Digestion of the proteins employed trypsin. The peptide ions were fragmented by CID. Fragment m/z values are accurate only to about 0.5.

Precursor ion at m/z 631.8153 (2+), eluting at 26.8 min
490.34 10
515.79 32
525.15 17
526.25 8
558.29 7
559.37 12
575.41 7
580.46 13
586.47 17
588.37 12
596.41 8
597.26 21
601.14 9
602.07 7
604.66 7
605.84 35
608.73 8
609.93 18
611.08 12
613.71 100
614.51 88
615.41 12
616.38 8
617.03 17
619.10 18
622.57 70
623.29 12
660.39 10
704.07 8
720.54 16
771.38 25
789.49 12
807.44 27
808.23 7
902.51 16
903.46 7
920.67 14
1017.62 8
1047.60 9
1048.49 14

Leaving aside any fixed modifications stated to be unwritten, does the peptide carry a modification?
The answer is no.

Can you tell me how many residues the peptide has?
Residue count: 11.

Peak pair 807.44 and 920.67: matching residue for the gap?
The residue mass of leucine or isoleucine (L/I) is 113.08, which matches the gap of 113.23.

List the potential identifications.
LTQLSTEDEAR [99%]

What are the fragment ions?
mz,ion
490.34,y4
575.41,y10(2+)
622.57,precursor-H2O(2+)
720.54,y6
789.49,y7-H2O
807.44,y7
902.51,y8-H2O
920.67,y8
1017.62,b9
1048.49,y9

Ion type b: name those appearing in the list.
b9.